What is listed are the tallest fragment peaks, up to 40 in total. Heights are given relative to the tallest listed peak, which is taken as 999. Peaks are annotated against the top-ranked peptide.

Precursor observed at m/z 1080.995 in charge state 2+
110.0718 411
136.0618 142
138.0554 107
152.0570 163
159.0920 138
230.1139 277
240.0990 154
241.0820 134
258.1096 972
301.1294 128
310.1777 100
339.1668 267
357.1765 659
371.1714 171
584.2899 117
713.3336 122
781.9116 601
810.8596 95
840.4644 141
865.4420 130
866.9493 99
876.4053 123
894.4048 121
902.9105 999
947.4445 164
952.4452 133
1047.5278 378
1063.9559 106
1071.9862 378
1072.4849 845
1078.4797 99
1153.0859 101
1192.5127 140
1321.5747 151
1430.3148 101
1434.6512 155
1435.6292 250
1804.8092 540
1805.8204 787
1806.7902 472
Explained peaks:
y2 +YK	310.1777
y4 +HH	584.2899
y5 +E	713.3336
y6 +Y	876.4053
y7 +A	947.4445
y8 +M	1078.4797
y9 +N	1192.5127
y10 +E	1321.5747
y11 +L	1434.6512
y12++ +W	810.8596
y14 +PS	1804.8092
y14++	902.9105
y15++ +V	952.4452
b2 +QE	258.1096
b3 +V	357.1765
y14-NH3++	894.4048
b2-H2O	240.0990
b2-NH3	241.0820
b3-H2O	339.1668
a2	230.1139
precursor-H2O++	1071.9862
precursor-NH3++	1072.4849
internal HY	301.1294
internal PSW	371.1714
imm. H	110.0718
imm. W	159.0920
y14 13C	1805.8204
Best hit: QEVPSWLENMAYEHHYK - almost certain, 99%
Elemental formula: C98H137N25O29S; Share of listed intensity explained: 75%; Observed mass: 2159.975 Da

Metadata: Sampled organism(s): Homo sapiens. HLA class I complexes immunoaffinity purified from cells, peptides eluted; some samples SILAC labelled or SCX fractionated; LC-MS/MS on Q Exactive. The sample: material: cells; extract: HLA class I bound peptides (immunoprecipitation); fraction: SCX fraction 3. Fragmentation mode: HCD.